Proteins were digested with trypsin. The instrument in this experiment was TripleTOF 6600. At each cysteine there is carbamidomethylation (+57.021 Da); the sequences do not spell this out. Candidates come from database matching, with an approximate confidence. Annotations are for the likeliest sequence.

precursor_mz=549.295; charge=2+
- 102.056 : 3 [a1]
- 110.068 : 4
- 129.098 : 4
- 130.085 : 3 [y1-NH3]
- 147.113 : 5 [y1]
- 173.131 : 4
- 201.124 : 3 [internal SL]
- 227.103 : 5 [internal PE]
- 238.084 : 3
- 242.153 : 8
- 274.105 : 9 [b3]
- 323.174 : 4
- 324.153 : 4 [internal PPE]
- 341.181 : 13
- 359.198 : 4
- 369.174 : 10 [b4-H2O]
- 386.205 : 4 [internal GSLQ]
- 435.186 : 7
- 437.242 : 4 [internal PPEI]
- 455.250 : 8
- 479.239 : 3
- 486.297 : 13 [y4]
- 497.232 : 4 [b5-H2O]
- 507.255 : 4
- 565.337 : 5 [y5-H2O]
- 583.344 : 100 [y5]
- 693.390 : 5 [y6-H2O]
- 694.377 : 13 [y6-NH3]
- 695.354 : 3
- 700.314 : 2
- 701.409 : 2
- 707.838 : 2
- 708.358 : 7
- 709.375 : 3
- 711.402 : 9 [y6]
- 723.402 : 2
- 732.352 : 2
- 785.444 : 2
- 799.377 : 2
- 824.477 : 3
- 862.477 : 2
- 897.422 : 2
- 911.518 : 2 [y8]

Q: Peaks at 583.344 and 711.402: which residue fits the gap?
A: Spacing 128.058 -> glutamine (Q), residue mass 128.059.

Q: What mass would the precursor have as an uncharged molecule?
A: From (m/z − 1.00728) × 2 we get 1096.575 Da.

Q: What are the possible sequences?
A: EGSLQPPEIK [0.99]

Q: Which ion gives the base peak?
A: The peak at m/z 583.344 is y5: the last 5 residues (PPEIK), charge 1+.

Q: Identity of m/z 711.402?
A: m/z 711.402 is labelled y6, which refers to the last 6 residues (QPPEIK), charge 1+.